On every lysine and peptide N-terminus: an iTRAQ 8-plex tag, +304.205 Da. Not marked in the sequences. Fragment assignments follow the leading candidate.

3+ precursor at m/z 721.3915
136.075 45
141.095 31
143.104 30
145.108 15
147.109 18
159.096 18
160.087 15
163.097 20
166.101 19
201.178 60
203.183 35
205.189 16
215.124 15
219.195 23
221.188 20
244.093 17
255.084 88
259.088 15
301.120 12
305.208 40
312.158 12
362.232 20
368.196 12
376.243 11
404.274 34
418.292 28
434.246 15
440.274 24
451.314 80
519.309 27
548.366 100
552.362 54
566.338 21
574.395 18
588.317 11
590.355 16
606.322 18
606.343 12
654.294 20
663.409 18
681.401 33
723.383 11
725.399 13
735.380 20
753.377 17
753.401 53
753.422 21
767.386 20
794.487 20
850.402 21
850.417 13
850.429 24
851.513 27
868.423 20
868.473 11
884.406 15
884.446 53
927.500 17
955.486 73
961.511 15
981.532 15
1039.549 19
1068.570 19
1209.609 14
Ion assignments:
| m/z | ion |
|---|---|
| 451.314 | y1 +K |
| 552.362 | y2 +T |
| 681.401 | y3 +E |
| 794.487 | y4 +L |
| 851.513 | y5 +G |
| 404.274 | b1 +V |
| 519.309 | b2 +D |
| 606.343 | b3 +S |
| 753.401 | b4 +F |
| 884.446 | b5 +M |
| 955.486 | b6 +A |
| 1068.570 | b7 +L |
| 663.409 | y3-H2O |
| 588.317 | b3-H2O |
| 735.380 | b4-H2O |
Interpretation: VDSFMALNEGLETK
Chance of being right: 99%
Chemical formula: C81[13C]14H156N22[15N]2O30S | Error: -1.1 ppm | Backbone bonds with an ion: 12 of 13 | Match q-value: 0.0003 | Organism: Thermococcus eurythermalis | Order taken from the database: N8-E9

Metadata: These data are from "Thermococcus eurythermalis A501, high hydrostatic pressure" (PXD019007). The sample was prepared from Thermococcus eurythermalis. Recorded for this sample: strain: A501; material: cells; medium: Thermococcales rich medium; genome: CP008887-CP008888. Proteolysis: trypsin. Instrument of acquisition: TripleTOF 5600.